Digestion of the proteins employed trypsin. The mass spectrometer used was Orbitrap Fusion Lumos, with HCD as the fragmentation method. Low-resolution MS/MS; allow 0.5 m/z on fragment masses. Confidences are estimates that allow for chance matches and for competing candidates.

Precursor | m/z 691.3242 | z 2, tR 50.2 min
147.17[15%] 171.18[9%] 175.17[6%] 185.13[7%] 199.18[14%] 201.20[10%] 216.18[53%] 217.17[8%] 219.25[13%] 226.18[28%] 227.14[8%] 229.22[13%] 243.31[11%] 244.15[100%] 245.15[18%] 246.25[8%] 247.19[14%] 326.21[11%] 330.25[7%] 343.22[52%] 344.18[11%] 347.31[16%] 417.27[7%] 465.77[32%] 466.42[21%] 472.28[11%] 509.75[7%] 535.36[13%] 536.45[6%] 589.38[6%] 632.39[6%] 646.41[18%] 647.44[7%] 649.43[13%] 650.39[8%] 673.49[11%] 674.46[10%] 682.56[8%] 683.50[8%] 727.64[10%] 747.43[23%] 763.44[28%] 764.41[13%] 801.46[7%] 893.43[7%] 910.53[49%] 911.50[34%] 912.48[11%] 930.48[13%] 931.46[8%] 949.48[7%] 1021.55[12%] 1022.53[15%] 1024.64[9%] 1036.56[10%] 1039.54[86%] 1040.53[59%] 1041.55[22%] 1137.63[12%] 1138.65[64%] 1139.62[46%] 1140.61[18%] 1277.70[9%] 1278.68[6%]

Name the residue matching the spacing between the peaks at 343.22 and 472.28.
The difference is 129.06, which corresponds to glutamate (E), residue mass 129.04.

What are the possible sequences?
{"NEVEFNNGMTVK": 0.99}

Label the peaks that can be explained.
y1 147.17
a2 216.18
b2-H2O 226.18
y2-NH3 229.22
b2 244.15
y2 246.25
b3-NH3 326.21
y3-NH3 330.25
b3 343.22
y3 347.31
b4 472.28
y5 535.36
y6-NH3 632.39
y6 649.43
parent-H2O++ 682.56
y7 763.44
y7 isotope 764.41
y8-NH3 893.43
y8 910.53
y8 isotope 911.50
y9-H2O 1021.55
y9-NH3 1022.53
y9 1039.54
y9 isotope 1040.53
y10 1138.65
y10 isotope 1139.62

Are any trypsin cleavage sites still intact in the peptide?
There are none.

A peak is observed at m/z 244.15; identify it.
Assignment for m/z 244.15: b2, i.e. the first 2 residues (NE), charge 1+.